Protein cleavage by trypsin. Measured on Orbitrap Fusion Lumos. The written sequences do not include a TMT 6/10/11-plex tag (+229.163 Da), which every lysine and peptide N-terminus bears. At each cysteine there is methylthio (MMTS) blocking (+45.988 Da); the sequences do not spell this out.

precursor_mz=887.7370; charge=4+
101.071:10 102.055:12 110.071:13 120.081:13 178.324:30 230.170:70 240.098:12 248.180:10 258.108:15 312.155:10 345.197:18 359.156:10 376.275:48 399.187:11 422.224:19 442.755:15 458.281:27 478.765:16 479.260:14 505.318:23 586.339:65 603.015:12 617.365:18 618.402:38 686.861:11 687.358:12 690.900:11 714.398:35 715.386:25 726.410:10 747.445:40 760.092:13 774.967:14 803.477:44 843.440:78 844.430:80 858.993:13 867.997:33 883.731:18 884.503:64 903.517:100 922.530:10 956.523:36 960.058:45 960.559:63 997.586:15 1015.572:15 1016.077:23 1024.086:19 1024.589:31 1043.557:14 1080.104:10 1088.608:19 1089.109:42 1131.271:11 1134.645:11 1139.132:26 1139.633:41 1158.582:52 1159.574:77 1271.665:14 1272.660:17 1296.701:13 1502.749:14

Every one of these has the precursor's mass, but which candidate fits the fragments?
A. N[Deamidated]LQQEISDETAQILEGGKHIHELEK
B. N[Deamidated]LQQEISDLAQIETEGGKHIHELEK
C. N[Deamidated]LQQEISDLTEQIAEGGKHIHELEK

The peptide is N[Deamidated]LQQEISDLTEQIAEGGKHIHELEK (C).

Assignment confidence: 99%
Ions assigned: [(101.071, "Imm-Q"), (102.055, "Imm-E"), (110.071, "Imm-H"), (230.170, "whole tag"), (240.098, "QE-H2O internal"), (258.108, "QE internal"), (345.197, "b1"), (359.156, "TEQ internal"), (376.275, "y1"), (442.755, "y5++"), (458.281, "b2"), (505.318, "y2"), (586.339, "b3"), (618.402, "y3"), (714.398, "b4"), (747.445, "y4"), (774.967, "y9++"), (803.477, "y10++"), (843.440, "b5"), (858.993, "y11-H2O++"), (867.997, "y11++"), (884.503, "y5"), (903.517, "y12++"), (956.523, "b6"), (960.058, "y13++"), (960.559, "y13++ iso1"), (997.586, "y6"), (1015.572, "y14-NH3++"), (1016.077, "y14-NH3++ iso1"), (1024.086, "y14++"), (1024.589, "y14++ iso1"), (1043.557, "b7"), (1080.104, "y15-NH3++"), (1088.608, "y15++"), (1089.109, "y15++ iso1"), (1134.645, "y7"), (1139.132, "y16++"), (1139.633, "y16++ iso1"), (1158.582, "b8"), (1271.665, "b9"), (1272.660, "b9 iso1"), (1296.701, "y19++")]